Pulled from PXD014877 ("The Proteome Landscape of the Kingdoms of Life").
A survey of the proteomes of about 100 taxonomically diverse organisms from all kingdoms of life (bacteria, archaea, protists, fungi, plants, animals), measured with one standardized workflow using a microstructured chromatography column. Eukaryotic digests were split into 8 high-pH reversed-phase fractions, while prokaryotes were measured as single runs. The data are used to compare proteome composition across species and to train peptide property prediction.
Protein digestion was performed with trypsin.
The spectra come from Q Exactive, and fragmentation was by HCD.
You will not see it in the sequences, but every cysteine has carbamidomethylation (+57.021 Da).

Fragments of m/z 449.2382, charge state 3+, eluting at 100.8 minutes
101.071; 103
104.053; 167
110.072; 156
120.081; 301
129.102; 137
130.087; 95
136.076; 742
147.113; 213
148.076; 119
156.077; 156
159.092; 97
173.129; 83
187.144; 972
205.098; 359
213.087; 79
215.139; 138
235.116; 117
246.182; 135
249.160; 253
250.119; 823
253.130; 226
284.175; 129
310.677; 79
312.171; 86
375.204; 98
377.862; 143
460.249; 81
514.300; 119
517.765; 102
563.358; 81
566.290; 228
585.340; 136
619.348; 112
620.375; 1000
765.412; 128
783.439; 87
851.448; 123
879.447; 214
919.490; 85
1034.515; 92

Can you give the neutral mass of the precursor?
M = (m/z − 1.00728) × 3 = 1344.693 Da.

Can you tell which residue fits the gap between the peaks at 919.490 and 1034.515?
It works out to 115.025, which fits aspartate (D) (residue mass 115.027).

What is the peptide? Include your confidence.
TLPDWNRPLPH, probability 99%

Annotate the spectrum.
| m/z | ion |
|---|---|
| 156.077 | y1 |
| 253.130 | y2 |
| 919.490 | y7 |
| 460.249 | y7(2+) |
| 1034.515 | y8 |
| 517.765 | y8(2+) |
| 566.290 | y9(2+) |
| 377.862 | y9(3+) |
| 215.139 | b2 |
| 187.144 | a2 |
| 110.072 | imm H |
| 159.092 | imm W |